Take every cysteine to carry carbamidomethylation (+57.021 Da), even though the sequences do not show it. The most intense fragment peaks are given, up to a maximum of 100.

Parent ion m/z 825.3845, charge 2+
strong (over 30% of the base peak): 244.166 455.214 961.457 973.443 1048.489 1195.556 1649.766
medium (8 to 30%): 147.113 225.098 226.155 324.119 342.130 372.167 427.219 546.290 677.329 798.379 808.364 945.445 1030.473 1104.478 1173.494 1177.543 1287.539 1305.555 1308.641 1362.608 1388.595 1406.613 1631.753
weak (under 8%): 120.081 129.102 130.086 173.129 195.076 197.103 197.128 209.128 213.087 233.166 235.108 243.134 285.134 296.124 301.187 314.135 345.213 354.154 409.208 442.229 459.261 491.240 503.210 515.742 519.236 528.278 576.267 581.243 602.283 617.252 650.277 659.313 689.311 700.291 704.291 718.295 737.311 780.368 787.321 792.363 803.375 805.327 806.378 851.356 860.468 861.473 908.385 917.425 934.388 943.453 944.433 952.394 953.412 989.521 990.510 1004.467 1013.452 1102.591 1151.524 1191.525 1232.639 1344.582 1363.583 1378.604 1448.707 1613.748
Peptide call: (-17.03)-QTEIFSHFMSNTPK [99%]
Modifications: cyclisation to pyroglutamate on the N-terminus
Calculated mass: 1648.7555 Da
Explained intensity: 82%
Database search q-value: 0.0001
Source protein: Chromatin-remodeling complex ATPase chain Iswi isoform X1 (LOC113508326, A0A7E5X3T9)
Location: 52-65
Organism: Trichoplusia ni
Order not fixed by the main ion series: Q1-T2, H7-F8
Matched peaks: 147.11 y1, 244.17 y2, 345.21 y3, 459.26 y4, 546.29 y5, 677.33 y6, 961.46 y8, 1048.49 y9, 1195.56 y10, 1308.64 y11, 213.09 b2, 342.13 b3, 455.21 b4, 602.28 b5, 689.31 b6, 973.44 b8, 1104.48 b9, 1191.53 b10, 1305.56 b11, 1406.61 b12, 129.10 y1-H2O, 130.09 y1-NH3, 226.16 y2-H2O, 442.23 y4-NH3, 528.28 y5-H2O, 659.31 y6-H2O, 943.45 y8-H2O, 944.43 y8-NH3, 1030.47 y9-H2O, 515.74 y9-H2O²⁺, 1177.54 y10-H2O, 195.08 b2-H2O, 324.12 b3-H2O, 808.36 b7-H2O, 1173.49 b10-H2O, 1287.54 b11-H2O, 1388.60 b12-H2O, 314.14 a3, 427.22 a4, 945.45 a8, 1378.60 a12, 1649.77 parent, 197.10 int(SH-CO), 225.10 int(SH), 235.11 int(FS), 243.13 int(EI), 285.13 int(HF), 354.15 int(FSH-H2O), 372.17 int(FSH), 503.21 int(SHFM), 519.24 int(FSHF), 120.08 immonium F

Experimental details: The study covers Spodoptera frugiperda and Trichoplusia ni. Conditions of this sample: strain: High Five; material: cells; extract: tryptic peptides, high pH reversed-phase prefractionated; method: MaxQuant Andromeda peak list, HCD FTMS. Enzymatic digestion was performed using trypsin. Fragments with a clear isotope pattern were recalculated as singly charged ions.